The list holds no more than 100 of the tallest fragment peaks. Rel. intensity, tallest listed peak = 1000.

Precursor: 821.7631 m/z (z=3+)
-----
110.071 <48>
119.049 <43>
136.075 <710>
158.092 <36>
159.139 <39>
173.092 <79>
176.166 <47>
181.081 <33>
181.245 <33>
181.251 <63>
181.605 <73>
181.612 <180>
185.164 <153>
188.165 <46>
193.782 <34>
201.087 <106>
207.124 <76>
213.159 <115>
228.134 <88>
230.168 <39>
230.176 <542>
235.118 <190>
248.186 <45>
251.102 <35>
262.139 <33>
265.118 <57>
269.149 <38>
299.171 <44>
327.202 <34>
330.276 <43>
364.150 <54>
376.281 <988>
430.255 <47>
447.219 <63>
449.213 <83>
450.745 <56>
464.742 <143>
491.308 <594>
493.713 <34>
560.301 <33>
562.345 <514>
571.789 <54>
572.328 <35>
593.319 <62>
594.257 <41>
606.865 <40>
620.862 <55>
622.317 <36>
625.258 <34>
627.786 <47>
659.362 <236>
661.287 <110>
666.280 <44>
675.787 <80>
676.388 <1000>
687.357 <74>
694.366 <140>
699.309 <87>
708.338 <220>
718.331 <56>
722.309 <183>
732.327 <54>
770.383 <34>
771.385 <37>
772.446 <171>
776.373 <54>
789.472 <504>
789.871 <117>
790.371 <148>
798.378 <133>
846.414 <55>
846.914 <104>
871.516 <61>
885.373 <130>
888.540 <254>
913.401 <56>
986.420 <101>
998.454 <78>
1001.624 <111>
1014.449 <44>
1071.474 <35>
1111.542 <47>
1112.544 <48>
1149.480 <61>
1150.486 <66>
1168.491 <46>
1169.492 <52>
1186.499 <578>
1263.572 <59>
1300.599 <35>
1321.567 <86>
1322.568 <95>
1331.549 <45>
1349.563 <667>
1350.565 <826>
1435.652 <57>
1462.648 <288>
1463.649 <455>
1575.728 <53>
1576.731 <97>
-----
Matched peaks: y1 at 376.281 | y2 at 491.308 | y3 at 562.345 | y4 at 676.388 | y5 at 789.472 | y6 at 888.540 | y7 at 1001.624 | b2 at 201.087 | b3 at 364.150 | b6 at 699.309 | b7 at 798.378 | b8 at 913.401 | b9 at 1014.449 | b10 at 1071.474 | b11 at 1186.499 | b12 at 1349.563 | b13 at 1462.648 | b14 at 1575.728 | y4-17 at 659.362 | y5-17 at 772.446 | y6-17 at 871.516 | b11-18 at 1168.491 | b12-18 at 1331.549 | b12-18^2+ at 666.280 | a2 at 173.092 | a7 at 770.383 | a12 at 1321.567 | internal-IV-28 at 185.164 | internal-PH-28 at 207.124 | internal-IV at 213.159 | internal-LN at 228.134 | internal-PH at 235.118 | internal-YT at 265.118 | internal-LNA at 299.171 | internal-VLN at 327.202 | internal-PHVD at 449.213 | imm(H) at 110.071 | imm(Y) at 136.075 | whole tag at 230.168 | b11-18 isotope at 1169.492 | a12 isotope at 1322.568 | b12 isotope at 1350.565 | b13 isotope at 1463.649 | b14 isotope at 1576.731
Top hit: AEYTPHVDTGDYIIVLNADK(tmt) (0.99)
PTMs: a TMT 6/10/11-plex tag on K20; Elemental formula: C108[13C]4H172N25[15N]O36; Monoisotopic mass: 2462.2532 Da; Mass error: +5.8 ppm; Intensity explained: 70%; Cleavages seen: 16 of 19; From protein: Large ribosomal subunit protein uL13 (rplM, P0AA12); Position in protein: 42-61; Protein's organism: Escherichia coli; Observed mass: 2462.267 Da

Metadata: The sample material stems from Escherichia coli. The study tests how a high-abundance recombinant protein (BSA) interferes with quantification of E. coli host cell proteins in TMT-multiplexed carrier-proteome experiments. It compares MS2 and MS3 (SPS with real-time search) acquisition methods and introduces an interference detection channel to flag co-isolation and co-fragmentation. DH5-alpha E. coli grown in LB, lysed, trypsin-digested, TMT-labelled and multiplexed with varying carrier proteome and BSA; analysed on Orbitrap Fusion by data-dependent MS2 or SPS-MS3 with real-time search. Conditions of this sample: strain: DH5-alpha; material: cell lysate digest; medium: LB broth. Peptides were generated by digestion with trypsin. Data were collected with HCD fragmentation on Orbitrap Fusion.